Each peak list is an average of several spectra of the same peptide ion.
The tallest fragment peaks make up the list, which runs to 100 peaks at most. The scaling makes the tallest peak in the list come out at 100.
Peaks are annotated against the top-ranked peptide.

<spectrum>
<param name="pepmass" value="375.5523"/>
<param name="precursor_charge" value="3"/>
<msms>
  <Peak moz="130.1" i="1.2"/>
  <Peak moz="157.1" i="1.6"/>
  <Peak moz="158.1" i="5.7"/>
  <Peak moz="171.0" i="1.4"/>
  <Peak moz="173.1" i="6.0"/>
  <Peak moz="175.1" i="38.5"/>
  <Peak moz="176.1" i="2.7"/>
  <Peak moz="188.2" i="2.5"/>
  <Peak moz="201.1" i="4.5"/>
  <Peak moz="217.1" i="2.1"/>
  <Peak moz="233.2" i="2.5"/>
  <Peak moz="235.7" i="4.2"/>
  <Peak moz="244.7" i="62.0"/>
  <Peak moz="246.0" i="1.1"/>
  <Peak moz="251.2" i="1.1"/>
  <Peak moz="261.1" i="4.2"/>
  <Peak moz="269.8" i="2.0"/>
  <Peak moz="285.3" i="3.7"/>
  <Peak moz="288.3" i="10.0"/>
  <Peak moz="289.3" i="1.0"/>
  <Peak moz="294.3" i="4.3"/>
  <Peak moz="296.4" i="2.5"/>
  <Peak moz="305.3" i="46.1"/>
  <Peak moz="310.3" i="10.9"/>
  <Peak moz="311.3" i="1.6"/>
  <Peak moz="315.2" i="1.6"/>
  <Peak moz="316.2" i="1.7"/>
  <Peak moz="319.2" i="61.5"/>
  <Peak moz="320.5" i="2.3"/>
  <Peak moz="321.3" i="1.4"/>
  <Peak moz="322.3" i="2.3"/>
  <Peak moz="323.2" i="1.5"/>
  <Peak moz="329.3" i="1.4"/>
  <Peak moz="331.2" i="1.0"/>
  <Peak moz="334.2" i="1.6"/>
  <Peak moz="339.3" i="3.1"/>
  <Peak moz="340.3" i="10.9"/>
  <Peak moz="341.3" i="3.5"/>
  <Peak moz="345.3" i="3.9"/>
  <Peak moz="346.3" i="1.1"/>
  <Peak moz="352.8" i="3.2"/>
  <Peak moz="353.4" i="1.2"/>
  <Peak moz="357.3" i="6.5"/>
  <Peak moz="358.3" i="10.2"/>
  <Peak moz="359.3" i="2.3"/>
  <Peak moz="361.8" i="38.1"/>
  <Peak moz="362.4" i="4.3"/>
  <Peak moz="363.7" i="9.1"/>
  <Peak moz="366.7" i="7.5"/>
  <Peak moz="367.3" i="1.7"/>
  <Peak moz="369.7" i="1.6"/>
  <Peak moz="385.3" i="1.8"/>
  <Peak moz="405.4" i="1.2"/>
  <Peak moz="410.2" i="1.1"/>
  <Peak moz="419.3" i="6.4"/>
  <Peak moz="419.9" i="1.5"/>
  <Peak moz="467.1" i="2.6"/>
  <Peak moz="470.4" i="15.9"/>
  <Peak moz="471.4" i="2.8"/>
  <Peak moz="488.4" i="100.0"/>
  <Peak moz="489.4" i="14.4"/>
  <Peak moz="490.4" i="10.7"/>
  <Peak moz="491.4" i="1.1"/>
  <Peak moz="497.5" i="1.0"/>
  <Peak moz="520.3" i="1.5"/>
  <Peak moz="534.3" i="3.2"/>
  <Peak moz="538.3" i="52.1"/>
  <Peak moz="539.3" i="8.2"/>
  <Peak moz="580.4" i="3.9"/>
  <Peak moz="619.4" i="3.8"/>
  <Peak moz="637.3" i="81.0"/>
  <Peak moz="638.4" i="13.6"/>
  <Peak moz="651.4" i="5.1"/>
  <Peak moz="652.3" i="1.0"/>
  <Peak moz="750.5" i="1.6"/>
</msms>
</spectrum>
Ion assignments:
488.4,y4
637.3,b6
244.7,y4++
319.2,b6++
538.3,b5
175.1,y1
470.4,y4-H2O
489.4,y4 13C
638.4,b6 13C
310.3,b6-H2O++
358.3,y3-NH3
288.3,y2
539.3,b5 13C
357.3,y3-H2O
419.3,b8++
158.1,y1-NH3
294.3,y5++
619.4,b6-H2O
233.2,b2-H2O
359.3,y3-NH3 13C
269.8,b5++
Proposed peptides: {"IHTDAVLSLR": "almost certain"}
Mods: none; Calculated monoisotopic mass: 1123.6350 Da; Matched intensity: 69%; Bonds covered: 4 of 9

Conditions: Sample from Gallus gallus. Fragmentation mode: CID. MS2 resolution: low (0.5 m/z tolerance).